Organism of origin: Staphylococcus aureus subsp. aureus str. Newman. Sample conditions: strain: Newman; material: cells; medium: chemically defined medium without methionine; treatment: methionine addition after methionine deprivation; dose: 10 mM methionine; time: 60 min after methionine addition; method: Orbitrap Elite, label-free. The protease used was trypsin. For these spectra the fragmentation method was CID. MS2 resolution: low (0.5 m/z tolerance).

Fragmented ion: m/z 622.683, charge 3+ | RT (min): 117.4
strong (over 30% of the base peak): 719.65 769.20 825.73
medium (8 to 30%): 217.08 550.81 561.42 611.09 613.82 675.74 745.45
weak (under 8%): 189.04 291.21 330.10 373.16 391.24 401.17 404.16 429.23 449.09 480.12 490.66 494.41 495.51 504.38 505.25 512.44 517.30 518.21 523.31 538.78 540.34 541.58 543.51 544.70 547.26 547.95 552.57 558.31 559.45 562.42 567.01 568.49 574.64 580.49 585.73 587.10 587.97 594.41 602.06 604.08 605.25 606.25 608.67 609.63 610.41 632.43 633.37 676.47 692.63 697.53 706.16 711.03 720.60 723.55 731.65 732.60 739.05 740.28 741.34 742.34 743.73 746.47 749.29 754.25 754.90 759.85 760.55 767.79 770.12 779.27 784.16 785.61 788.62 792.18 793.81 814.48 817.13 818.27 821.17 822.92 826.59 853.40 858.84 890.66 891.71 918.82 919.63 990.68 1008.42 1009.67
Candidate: no reliable match
Measured neutral mass: 1865.027 Da